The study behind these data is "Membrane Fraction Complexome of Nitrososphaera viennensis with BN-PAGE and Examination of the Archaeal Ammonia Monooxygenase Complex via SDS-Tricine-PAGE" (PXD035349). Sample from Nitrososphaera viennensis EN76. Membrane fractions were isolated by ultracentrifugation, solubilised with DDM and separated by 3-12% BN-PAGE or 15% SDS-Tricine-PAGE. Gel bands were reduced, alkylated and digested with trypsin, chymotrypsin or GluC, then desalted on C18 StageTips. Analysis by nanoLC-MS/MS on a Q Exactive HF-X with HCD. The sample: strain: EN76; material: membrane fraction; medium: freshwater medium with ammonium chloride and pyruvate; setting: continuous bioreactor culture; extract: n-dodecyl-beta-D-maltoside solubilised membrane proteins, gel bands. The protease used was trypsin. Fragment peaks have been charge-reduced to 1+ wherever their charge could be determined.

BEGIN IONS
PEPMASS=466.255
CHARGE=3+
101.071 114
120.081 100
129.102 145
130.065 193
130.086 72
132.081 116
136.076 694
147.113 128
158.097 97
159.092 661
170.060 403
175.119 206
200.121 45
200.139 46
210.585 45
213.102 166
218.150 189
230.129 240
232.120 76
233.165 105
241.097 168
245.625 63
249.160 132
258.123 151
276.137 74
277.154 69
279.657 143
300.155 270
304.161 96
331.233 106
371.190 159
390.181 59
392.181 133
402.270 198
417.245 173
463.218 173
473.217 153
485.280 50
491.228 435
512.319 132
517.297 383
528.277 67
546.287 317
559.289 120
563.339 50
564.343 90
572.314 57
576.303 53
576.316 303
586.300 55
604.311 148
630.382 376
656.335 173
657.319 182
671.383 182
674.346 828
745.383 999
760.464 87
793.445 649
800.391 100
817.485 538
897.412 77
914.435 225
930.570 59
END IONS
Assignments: [(147.113, "y1"), (218.150, "y2"), (331.233, "y3"), (402.270, "y4"), (517.297, "y5"), (630.382, "y6"), (793.445, "y7"), (417.245, "y11^3"), (276.137, "b2"), (390.181, "b3"), (491.228, "b4"), (604.311, "b5"), (129.102, "y1-H2O"), (130.086, "y1-NH3"), (200.139, "y2-H2O"), (473.217, "b4-H2O"), (586.300, "b5-H2O"), (576.316, "a5"), (300.155, "internal-LDA"), (371.190, "internal-DALA"), (392.181, "internal-YLD"), (463.218, "internal-YLDA"), (136.076, "Y immonium")]
Top candidate: M(+15.99)KNTIYLDALAK
Chance of being right: 0.99
Molecular formula: C62H105N15O19S
Calculated mass: 1395.7432 Da
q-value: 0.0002
Species: Nitrososphaera viennensis
Neutral mass: 1395.743 Da